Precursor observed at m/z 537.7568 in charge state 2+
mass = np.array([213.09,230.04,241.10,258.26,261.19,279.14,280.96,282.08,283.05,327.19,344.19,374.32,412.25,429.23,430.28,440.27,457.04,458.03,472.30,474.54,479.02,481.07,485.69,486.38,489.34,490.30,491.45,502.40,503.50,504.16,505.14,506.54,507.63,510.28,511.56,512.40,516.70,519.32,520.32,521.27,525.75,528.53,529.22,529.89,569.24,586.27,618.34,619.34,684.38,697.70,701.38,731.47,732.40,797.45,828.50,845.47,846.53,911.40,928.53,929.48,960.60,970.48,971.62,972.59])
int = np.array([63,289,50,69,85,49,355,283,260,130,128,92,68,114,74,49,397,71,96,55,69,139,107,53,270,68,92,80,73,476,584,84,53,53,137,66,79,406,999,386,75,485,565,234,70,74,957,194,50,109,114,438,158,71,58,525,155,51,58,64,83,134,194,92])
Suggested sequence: NDNIEDLNK
Match probability: 99%
Precursor mass error: +0.1 ppm | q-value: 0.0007 | Protein's organism: Clostridioides difficile | Order not fixed by the main ion series: none
Ions assigned: 618.34 -> y(5), 845.47 -> y(7), 528.53 -> parent-H2O(2+), 731.47 -> y(6), 230.04 -> b(2), 489.34 -> y(4), 619.34 -> y(5) isotope, 732.40 -> y(6) isotope, 846.53 -> y(7) isotope, 481.07 -> y(8)(2+), 327.19 -> b(3)-NH3, 344.19 -> b(3), 701.38 -> b(6), 429.23 -> a(4), 472.30 -> y(4)-NH3, 374.32 -> y(3), 261.19 -> y(2), 960.60 -> y(8), 586.27 -> b(5), 797.45 -> b(7)-NH3, 569.24 -> b(5)-NH3, 490.30 -> y(4) isotope, 213.09 -> b(2)-NH3, 828.50 -> y(7)-NH3, 928.53 -> b(8), 911.40 -> b(8)-NH3, 684.38 -> b(6)-NH3, 440.27 -> b(4)-NH3

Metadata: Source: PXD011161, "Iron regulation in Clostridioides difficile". The biological material was derived from Clostridioides difficile 050-P50-2011. Conditions of this sample: material: cells (cytoplasmic proteome); genotype: wild type; treatment: high iron; dose: 15 µM iron; time: exponential growth phase; medium: Clostridium difficile minimal medium (CDMM). The peptides come from proteins digested with trypsin. Instrument: LTQ Orbitrap Elite, CID. The fragment scans are low resolution (about ±0.5 m/z).